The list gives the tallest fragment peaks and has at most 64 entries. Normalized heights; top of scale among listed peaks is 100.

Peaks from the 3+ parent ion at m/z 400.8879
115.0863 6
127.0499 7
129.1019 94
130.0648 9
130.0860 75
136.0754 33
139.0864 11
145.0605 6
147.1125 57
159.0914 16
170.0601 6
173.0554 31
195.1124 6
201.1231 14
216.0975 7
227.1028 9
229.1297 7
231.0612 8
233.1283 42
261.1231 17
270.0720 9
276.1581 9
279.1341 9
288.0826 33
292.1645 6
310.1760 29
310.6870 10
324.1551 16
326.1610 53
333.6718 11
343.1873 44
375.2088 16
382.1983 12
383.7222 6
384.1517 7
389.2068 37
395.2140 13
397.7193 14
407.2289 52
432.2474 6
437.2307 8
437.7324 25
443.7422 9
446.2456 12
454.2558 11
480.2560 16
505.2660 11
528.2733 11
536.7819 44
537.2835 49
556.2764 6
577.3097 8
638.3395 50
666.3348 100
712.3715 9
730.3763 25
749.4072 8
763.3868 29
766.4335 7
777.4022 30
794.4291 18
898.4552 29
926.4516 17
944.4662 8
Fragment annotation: 147.1125 is y1 +K; 310.1760 is y2 +Y; 407.2289 is y3 +P; 730.3763 is y6 +PPE; 443.7422 is y7++ +R; 536.7819 is y8++ +W; 794.4291 is b6; 397.7193 is b6++; 446.2456 is b7++ +P; 129.1019 is y1-H2O; 130.0860 is y1-NH3; 292.1645 is y2-H2O; 712.3715 is y6-H2O; 528.2733 is y8-NH3++; 454.2558 is b3-NH3; 276.1581 is b4-NH3++; 777.4022 is b6-NH3; 389.2068 is b6-NH3++; 437.7324 is b7-NH3++; 766.4335 is a6; 395.2140 is p-NH3+++; 324.1551 is int(PPE); 480.2560 is int(RPPE); 136.0754 is imm Y; 159.0914 is imm W; 537.2835 is y8++ isotope
Top candidate: KWRPPEPYK, almost certain
PTMs: none | Elemental formula: C58H85N15O13 | Theoretical neutral mass: 1199.6451 Da | Mass error: -2.7 ppm | Cleavages seen: 6 of 8 | Stretches of unproven order: P4-E6

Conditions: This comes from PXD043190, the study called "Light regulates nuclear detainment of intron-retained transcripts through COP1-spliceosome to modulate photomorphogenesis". The sample originates from Arabidopsis thaliana. Conditions of this sample: genotype: DCS2 overexpression (YFP tag); treatment: immunoprecipitation bait DCS2 (YFP tag). The proteins had been digested by trypsin. Instrument used: Orbitrap Fusion. Fragmentation used: HCD.